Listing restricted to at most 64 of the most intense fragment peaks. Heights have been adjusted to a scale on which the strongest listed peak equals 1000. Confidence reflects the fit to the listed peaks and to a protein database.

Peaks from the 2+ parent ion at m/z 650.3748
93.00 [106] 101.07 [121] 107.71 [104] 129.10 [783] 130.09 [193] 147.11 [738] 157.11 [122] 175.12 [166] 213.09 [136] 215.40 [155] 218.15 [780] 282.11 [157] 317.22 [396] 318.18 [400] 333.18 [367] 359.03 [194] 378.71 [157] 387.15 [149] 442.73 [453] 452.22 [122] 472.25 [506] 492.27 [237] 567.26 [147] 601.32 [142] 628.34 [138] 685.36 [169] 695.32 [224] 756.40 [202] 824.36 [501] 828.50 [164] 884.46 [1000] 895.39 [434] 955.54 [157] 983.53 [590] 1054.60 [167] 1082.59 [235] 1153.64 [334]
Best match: RVTDGVGAQVVAK
Probability: 99%
Also possible: nothing close
Modified residues: none; Molecular formula: C55H98N18O18; Explained intensity: 67%; From protein: Cysteine synthase (cysK, Q0RKG4); Location: 21-33; Organism: Frankia alni; Residues the ladder does not order: R1-D4, G5-V6
Explained peaks: 101.07 (Q immonium); 129.10 (y1-H2O); 130.09 (y1-NH3); 147.11 (y1); 218.15 (y2); 317.22 (y3); 378.71 (b8 2+); 442.73 (b9 2+); 472.25 (b4); 492.27 (b10 2+); 628.34 (b6); 685.36 (b7); 756.40 (b8); 828.50 (y9); 884.46 (b9); 955.54 (a10); 983.53 (b10); 1054.60 (a11); 1082.59 (b11); 1153.64 (b12)

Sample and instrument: The sample under study is from Frankia alni. Conditions of this sample: strain: ACN14a. Cleavage enzyme: trypsin. The mass spectrometer used for acquisition was Q Exactive HF.